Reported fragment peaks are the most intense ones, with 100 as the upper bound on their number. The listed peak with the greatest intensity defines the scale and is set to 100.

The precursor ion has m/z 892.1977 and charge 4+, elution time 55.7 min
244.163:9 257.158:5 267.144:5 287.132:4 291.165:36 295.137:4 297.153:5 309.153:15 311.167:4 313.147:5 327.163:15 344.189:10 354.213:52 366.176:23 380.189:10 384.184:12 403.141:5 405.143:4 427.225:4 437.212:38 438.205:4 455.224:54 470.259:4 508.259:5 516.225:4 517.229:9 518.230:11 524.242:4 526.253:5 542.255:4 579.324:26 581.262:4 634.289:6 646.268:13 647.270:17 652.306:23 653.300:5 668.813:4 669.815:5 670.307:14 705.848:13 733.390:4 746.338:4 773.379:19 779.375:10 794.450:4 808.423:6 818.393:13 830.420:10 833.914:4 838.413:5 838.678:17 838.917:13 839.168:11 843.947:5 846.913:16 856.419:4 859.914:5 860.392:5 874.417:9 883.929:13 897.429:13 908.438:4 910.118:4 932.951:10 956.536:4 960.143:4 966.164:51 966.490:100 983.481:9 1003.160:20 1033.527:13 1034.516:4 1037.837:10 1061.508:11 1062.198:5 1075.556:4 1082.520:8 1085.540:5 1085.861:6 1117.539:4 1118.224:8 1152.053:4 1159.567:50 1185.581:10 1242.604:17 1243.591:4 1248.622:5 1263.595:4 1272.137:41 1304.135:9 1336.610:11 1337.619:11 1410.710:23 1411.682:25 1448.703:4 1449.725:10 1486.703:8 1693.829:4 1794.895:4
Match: GSAPAASQPAGKPQPGPTTATGPQPAGPPRAEQTN[Deamidated]GSK - likely, 80%
Identified fragments:
m/z 291.17: y3
m/z 1185.58: y11
m/z 1242.60: y12
m/z 1410.71: y14
m/z 705.85: y14^2+
m/z 818.39: y16^2+
m/z 846.91: y17^2+
m/z 897.43: y18^2+
m/z 932.95: y19^2+
m/z 983.48: y20^2+
m/z 1082.52: y22^2+
m/z 1159.57: y24^2+
m/z 773.38: y24^3+
m/z 1272.14: y26^2+
m/z 910.12: y28^3+
m/z 1448.70: y30^2+
m/z 966.16: y30^3+
m/z 1037.84: y32^3+
m/z 1061.51: y33^3+
m/z 1117.54: y35^3+
m/z 313.15: b4
m/z 384.18: b5
m/z 455.22: b6
m/z 542.26: b7
m/z 670.31: b8
m/z 838.41: b10
m/z 1248.62: b14
m/z 309.15: y6-18^2+
m/z 746.34: y7-18
m/z 1263.60: y26-17^2+
m/z 295.14: b4-18
m/z 366.18: b5-18
m/z 437.21: b6-18
m/z 524.24: b7-18
m/z 652.31: b8-18
m/z 653.30: b8-17
m/z 427.23: a6
m/z 257.16: internal AGK
m/z 287.13: internal ASQ
m/z 297.15: internal QPA
m/z 311.17: internal APAA
m/z 327.16: internal SAPA
m/z 354.21: internal KPQ
m/z 380.19: internal PQPG
m/z 579.32: internal PAGKPQ

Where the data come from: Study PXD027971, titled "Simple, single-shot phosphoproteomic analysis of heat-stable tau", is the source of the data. The study's record names Macaca mulatta and Rattus norvegicus. Experimental condition: material: dorsolateral prefrontal cortex; time: 25.3 years of age; age group: aged; extract: heat-stable fraction, total lysate (unenriched). Protein cleavage by trypsin. Acquisition was done on Q Exactive.